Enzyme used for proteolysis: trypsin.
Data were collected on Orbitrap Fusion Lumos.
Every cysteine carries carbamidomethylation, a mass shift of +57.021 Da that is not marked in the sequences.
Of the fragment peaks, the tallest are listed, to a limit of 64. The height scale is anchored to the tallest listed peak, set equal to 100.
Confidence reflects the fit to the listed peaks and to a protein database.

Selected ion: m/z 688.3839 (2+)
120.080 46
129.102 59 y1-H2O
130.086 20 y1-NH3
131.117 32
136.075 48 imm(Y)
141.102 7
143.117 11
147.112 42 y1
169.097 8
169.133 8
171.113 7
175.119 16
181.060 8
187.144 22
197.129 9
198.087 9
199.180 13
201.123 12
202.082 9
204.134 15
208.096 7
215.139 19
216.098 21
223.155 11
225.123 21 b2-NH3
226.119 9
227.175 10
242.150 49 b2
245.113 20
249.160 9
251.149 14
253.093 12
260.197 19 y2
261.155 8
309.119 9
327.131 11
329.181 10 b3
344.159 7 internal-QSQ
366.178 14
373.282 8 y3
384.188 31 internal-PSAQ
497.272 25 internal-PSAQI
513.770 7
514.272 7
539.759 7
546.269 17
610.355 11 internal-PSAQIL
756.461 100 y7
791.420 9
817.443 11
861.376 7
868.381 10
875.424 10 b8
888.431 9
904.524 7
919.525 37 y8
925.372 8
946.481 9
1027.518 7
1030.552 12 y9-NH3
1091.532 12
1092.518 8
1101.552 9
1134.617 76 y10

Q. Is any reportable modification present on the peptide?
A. Modifications to report: none.

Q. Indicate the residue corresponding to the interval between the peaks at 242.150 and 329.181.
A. Between the peaks lies a gap of 87.031, matching serine (S), for which the residue mass is 87.032.

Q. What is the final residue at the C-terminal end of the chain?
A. Lysine, symbol K.

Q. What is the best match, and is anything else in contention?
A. IQSQYPSAQILK
Confidence: high, 99%

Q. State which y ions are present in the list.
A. y1, y2, y3, y7, y8 and y10.

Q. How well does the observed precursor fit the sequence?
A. theoretical_mz=688.3826; error=+1.8 ppm.

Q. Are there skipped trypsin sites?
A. It has none.

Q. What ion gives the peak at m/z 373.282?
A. The ion y3 accounts for m/z 373.282: the last 3 residues (ILK), charge 1+.